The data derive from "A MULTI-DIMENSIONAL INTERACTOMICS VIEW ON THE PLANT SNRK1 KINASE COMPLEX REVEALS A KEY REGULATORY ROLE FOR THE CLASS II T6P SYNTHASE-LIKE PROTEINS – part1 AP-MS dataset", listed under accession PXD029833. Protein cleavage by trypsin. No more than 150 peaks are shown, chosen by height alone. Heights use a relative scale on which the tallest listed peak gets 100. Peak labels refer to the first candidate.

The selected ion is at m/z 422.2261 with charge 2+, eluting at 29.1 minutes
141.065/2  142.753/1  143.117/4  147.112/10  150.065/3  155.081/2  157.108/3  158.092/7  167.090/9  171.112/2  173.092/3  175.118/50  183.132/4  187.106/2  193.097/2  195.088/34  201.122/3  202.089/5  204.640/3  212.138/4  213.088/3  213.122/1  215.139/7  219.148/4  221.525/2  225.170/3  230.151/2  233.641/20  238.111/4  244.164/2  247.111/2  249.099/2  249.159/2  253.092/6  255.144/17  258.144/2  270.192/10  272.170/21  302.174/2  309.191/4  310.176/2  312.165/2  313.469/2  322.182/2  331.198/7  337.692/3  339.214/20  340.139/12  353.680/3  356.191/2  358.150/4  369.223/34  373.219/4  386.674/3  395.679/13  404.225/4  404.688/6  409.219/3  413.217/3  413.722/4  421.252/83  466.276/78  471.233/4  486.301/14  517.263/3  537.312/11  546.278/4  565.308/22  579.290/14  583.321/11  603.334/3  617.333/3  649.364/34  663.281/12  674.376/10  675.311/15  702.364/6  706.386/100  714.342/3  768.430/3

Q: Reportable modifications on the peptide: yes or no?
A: No, there is none to report.

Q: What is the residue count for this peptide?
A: It contains 7 residues.

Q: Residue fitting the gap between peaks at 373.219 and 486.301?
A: Observed difference: 113.082. Matching residue: leucine or isoleucine (L/I). Residue mass: 113.084.

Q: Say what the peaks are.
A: y1 = 175.118; y2 = 272.170; y3 = 373.219; y4 = 486.301; y5 = 649.364; y6 = 706.386; b2 = 195.088; b3 = 358.150; b4 = 471.233; y1-H2O = 157.108; y1-NH3 = 158.092; y2-NH3 = 255.144; y3-NH3 = 356.191; b3-H2O = 340.139; a2 = 167.090; precursor-H2O(2+) = 413.217; int IT = 215.139

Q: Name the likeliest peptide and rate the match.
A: HGYITPR
P(correct): 99%

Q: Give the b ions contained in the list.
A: b2, b3 and b4.

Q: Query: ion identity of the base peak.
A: The annotation at m/z 706.386 is y6, which stands for the last 6 residues (GYITPR), charge 1+.